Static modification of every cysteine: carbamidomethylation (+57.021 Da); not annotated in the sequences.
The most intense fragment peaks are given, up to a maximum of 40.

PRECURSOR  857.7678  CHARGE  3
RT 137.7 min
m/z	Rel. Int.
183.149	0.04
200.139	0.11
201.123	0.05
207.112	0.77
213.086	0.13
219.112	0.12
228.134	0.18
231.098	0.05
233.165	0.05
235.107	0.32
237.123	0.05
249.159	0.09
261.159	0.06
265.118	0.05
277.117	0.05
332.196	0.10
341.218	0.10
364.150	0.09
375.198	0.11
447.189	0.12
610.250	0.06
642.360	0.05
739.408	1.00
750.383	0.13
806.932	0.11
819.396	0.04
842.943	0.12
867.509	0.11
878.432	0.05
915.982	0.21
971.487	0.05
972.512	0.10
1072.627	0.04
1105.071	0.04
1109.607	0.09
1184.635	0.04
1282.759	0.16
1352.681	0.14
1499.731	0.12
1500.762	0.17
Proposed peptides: {"SFETYIFALFNENQKPGPIAER": "99%"}
Theoretical neutral mass: 2570.2805 Da; Matched intensity: 76%; Backbone bonds with an ion: 12 of 21; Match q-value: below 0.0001; Source protein: glucan endo-1,3-beta-D-glucosidase (LOC100793715, K7MVE5); Position in protein: 301-322; Taxon: Glycine max
Marked peaks: 739.408: y7; 207.112: a2; 235.107: b2; 915.982: y16^2; 1352.681: y12; 213.086: internal ET-H2O; 750.383: y13^2; 219.112: internal FA; 1499.731: y13; 447.189: b4-H2O; 806.932: y14^2; 375.198: y3; 867.509: y8; 332.196: internal IFA; 972.512: y17^2; 364.150: b3; 1109.607: y10; 261.159: internal IF; 610.250: b5-H2O; 231.098: internal ET; 642.360: y6; 277.117: internal FE; 265.118: internal TY; 237.123: internal TY-CO; 233.165: internal IF-CO

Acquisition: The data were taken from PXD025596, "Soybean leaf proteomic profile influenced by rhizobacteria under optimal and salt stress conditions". The sample originates from Glycine max. Conditions of this sample: material: leaf; setting: growth chamber, vermiculite; time: 28 days after planting. Digestion of the proteins employed trypsin. The instrument was Q Exactive HF.